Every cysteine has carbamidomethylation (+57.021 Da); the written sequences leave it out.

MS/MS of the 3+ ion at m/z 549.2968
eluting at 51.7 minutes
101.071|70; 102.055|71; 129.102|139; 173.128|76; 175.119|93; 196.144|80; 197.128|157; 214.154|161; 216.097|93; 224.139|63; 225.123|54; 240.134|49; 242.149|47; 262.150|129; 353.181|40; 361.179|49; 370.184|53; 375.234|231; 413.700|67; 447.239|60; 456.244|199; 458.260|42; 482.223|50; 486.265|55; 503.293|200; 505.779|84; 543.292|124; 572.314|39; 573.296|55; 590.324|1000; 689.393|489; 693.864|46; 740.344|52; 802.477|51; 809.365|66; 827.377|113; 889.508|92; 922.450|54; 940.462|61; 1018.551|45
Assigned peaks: y5 (590.324); y6 (689.393); y3 (375.234); y4 (503.293); a2 (214.154); y2 (262.150); precursor-H2O^3 (543.292); b7-NH3 (827.377); y1 (175.119); internal SQ (216.097); y8 (889.508); imm. E (102.055); a1 (101.071); b7-H2O^2 (413.700); b2-H2O (224.139); b8-NH3 (940.462); y5-NH3 (573.296); y4-NH3 (486.265); b2-NH3 (225.123); b6-H2O^2 (370.184); b6-NH3 (740.344); y7 (802.477); b4-H2O (482.223); b2 (242.149); y12-H2O^2 (693.864); y9 (1018.551); internal KESI (458.260); b3-H2O (353.181); y5-H2O (572.314)
Top candidate: QLEEKESIVSQLSR 99%
Formula: C69H120N20O26 | Error: +0.2 ppm | Intensity explained: 78% | Bonds covered: 10 of 13 | From protein: Myosin-3 (MYH3, P11055) | Taxon: Homo sapiens

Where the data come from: Sample from Homo sapiens. Recorded for this sample: method: strong cation exchange fractionation; extract: strong cation exchange peptide fraction; fraction: SCX fraction 5. Digestion protease: trypsin. Ion dissociation was performed by HCD.